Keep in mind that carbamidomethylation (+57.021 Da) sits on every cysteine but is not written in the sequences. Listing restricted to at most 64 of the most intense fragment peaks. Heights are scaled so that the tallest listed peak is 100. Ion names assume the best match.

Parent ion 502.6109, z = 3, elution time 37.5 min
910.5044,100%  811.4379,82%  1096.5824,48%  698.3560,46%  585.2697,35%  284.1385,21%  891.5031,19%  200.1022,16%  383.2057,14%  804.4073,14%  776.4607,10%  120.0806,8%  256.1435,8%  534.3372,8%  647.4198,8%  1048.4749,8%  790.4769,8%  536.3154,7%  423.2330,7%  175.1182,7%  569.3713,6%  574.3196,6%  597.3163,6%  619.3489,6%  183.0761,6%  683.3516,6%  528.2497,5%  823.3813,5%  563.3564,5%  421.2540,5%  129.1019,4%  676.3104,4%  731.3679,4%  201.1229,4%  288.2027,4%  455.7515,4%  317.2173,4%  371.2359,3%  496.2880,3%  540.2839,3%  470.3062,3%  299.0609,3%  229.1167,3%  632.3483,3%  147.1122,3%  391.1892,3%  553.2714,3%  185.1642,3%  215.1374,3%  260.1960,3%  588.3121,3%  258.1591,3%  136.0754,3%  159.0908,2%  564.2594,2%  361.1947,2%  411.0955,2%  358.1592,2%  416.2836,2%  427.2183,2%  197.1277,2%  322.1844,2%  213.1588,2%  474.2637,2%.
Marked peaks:
  175.1182 y1+
  391.1892 y3+
  528.2497 y4+
  585.2697 y5+
  698.3560 y6+
  811.4379 y7+
  910.5044 y8+
  455.7515 y8++
  1096.5824 y9+
  597.3163 y10++
  200.1022 b2+
  284.1385 y5-H2O++
  540.2839 y9-NH3++
  588.3121 y10-H2O++
  183.0761 b2-NH3+
  185.1642 int VI-CO
  213.1588 int VI
  383.2057 int PWV
  421.2540 int ILGH
  496.2880 int IPWV
  159.0908 immonium W
Hits:
  AQIPWVILGHSER (prob. 99%)
Mods: none
Cleavages seen: 10 of 12
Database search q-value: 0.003
From protein: Plastid triose phosphate isomerase (A6XGS7)
Protein positions: 120-132
Termini: one end was not made by the enzyme

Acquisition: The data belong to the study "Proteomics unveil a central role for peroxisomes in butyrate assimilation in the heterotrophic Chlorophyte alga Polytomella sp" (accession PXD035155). Biological source: Polytomella sp. SAG 198.80. Peptides were produced with trypsin as the protease. The data come from Q Exactive HF.